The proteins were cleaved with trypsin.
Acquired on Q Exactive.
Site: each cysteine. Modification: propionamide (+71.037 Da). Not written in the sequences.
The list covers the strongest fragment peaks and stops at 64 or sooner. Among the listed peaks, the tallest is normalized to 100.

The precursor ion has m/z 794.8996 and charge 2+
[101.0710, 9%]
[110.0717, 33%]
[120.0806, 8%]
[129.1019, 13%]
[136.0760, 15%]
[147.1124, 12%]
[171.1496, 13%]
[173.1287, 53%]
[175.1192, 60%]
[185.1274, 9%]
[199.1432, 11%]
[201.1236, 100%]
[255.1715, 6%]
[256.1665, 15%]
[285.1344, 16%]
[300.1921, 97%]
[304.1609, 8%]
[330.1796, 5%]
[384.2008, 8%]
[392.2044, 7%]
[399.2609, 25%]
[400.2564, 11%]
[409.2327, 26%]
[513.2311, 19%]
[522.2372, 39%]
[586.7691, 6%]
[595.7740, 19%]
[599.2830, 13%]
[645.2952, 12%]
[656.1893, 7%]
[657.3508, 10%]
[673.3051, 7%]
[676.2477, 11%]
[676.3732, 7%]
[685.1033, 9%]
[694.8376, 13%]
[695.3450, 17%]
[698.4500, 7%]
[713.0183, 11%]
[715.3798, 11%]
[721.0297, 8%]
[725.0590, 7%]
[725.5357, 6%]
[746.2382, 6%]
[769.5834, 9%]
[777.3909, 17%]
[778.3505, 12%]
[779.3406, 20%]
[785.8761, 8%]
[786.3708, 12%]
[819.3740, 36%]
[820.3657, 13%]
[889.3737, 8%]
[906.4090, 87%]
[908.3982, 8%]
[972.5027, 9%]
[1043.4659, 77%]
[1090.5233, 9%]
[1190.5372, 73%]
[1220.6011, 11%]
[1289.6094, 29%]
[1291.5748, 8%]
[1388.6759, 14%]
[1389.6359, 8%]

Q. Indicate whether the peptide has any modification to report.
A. No, none to report.

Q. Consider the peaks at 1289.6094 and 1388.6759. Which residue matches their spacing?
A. The spacing of 99.0665 matches valine (V), whose residue mass is 99.0684.

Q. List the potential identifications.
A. TVVVFHSGYGHTER
Match probability: 99%
Other contenders: nothing close

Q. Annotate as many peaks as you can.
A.
mz,ion
110.0717,imm H
120.0806,imm F
136.0760,imm Y
171.1496,int. VV-CO
173.1287,a2
175.1192,y1
199.1432,int. VV
201.1236,b2
285.1344,int. FH
300.1921,b3
304.1609,y2
384.2008,int. VFH
399.2609,b4
513.2311,y9-H2O^2
522.2372,y9^2
586.7691,y10-H2O^2
595.7740,y10^2
599.2830,y5
694.8376,y12^2
695.3450,y12^2 M+1
819.3740,y7
889.3737,y8-NH3
906.4090,y8
972.5027,b9-H2O
1043.4659,y9
1190.5372,y10
1289.6094,y11
1388.6759,y12

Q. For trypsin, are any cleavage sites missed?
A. No site was missed.

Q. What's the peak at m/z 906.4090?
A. m/z 906.4090 is due to y8, that is, the last 8 residues (SGYGHTER), charge 1+.